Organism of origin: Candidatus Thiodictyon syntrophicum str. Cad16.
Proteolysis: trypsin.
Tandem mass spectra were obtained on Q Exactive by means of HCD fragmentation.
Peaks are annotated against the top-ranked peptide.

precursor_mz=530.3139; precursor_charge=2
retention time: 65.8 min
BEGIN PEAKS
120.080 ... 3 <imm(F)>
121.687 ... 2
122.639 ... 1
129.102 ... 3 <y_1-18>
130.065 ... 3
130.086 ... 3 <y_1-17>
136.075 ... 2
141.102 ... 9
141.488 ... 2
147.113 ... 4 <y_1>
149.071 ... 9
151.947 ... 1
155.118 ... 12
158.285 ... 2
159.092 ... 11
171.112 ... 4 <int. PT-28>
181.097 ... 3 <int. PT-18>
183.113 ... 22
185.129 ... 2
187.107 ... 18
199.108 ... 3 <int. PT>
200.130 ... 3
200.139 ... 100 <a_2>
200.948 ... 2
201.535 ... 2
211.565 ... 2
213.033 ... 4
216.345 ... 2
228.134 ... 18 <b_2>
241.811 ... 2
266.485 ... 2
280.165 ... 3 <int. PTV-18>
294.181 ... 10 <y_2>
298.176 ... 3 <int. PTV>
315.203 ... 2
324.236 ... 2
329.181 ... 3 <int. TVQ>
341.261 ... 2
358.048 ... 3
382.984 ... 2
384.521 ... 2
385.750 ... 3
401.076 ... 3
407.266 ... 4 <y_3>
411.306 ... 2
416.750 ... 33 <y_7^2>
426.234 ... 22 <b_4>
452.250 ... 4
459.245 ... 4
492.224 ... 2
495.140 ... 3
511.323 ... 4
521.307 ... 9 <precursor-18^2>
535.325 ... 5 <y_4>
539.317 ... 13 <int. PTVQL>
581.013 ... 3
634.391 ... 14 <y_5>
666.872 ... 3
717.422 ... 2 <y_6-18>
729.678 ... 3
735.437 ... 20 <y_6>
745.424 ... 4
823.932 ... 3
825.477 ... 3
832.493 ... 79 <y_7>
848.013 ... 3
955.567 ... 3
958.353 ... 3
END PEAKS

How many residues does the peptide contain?
Number of residues: 9.

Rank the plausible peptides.
  NLPTVQLFK, probability 99%

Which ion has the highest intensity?
The peak at m/z 200.139 is assigned to a_2, which represents the first 2 residues (NL), charge 1+, minus CO.

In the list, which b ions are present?
b2 and b4.

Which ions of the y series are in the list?
y1, y2, y3, y4, y5, y6 and y7.